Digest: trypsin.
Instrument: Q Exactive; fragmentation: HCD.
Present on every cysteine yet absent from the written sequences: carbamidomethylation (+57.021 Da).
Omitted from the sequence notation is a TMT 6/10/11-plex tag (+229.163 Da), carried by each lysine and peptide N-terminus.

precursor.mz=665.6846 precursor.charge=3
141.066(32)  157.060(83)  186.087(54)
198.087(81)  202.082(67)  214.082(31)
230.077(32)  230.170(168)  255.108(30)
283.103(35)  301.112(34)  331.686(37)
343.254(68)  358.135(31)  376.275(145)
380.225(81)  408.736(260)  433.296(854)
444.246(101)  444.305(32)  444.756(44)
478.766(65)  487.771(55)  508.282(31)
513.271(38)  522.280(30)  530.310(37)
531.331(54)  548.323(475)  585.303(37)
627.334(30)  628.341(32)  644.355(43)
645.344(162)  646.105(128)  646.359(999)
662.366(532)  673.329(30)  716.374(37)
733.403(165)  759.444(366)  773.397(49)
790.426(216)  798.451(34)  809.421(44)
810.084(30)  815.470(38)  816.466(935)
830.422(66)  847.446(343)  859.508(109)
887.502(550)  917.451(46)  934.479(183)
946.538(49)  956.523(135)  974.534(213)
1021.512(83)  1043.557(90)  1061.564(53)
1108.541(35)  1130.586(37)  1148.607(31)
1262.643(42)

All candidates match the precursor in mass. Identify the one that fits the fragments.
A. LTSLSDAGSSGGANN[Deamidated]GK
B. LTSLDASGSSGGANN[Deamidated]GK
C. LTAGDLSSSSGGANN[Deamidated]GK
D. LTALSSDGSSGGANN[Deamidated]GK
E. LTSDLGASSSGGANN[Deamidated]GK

E fits best. Tally of matched b and y ions: 17 for A, 18 for B, 18 for C, 16 for D and 22 for E.

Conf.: very high, 99%
Labelled peaks: int. AN (186.087); int. SGG (202.082); int. NN[Deamidated] (230.077); intact tag (230.170); int. ANN[Deamidated] (301.112); y4++ (331.686); b1+ (343.254); int. GANN[Deamidated] (358.135); y1+ (376.275); y2+ (433.296); b2+ (444.305); y3-H2O+ (530.310); b3+ (531.331); y3+ (548.323); y4-H2O+ (644.355); y4-NH3+ (645.344); b4+ (646.359); y4+ (662.366); y5-NH3+ (716.374); y5+ (733.403); b5+ (759.444); y6-NH3+ (773.397); y6+ (790.426); b6-H2O+ (798.451); b6+ (816.466); y7-NH3+ (830.422); y7+ (847.446); a7+ (859.508); b7+ (887.502); y8-NH3+ (917.451); y8+ (934.479); a8+ (946.538); b8-H2O+ (956.523); b8+ (974.534); y9+ (1021.512); b9-H2O+ (1043.557); b9+ (1061.564); y10+ (1108.541); b10-H2O+ (1130.586); b10+ (1148.607); b12+ (1262.643)